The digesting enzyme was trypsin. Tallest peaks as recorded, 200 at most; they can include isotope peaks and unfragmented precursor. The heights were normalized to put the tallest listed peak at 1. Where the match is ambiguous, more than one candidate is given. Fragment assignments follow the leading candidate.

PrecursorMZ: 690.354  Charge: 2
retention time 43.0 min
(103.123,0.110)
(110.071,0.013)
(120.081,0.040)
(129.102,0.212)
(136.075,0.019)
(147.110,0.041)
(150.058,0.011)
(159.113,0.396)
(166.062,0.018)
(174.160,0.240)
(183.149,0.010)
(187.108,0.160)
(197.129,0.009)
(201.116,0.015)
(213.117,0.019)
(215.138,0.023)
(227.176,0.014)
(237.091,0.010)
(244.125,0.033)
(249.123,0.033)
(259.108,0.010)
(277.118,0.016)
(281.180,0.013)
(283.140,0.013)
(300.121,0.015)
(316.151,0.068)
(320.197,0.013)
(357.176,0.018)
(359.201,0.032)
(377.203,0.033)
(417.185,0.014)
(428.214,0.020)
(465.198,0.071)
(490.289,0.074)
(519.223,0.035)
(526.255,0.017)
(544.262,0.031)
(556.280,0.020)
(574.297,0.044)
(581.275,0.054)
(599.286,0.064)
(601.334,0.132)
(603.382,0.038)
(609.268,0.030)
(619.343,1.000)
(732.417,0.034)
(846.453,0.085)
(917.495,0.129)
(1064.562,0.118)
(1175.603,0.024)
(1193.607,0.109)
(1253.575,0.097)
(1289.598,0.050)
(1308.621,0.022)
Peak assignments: {"159.113": "a2", "129.102": "y1-H2O", "187.108": "b2", "917.495": "y8", "1064.562": "y9", "1193.607": "y10", "846.453": "y7", "490.289": "y4", "316.151": "b3", "147.110": "y1", "120.081": "Imm-F", "732.417": "y6", "377.203": "y3", "1175.603": "y10-H2O", "428.214": "ANEI internal", "357.176": "NEI internal"}
Plausible peptides:
- SVEFANEILETK (99%)
Formula: C61H98N14O22
Calculated monoisotopic mass: 1378.6980 Da
Matched intensity: 39%
Backbone bonds with an ion: 8 of 11
Precursor neutral mass: 1378.693 Da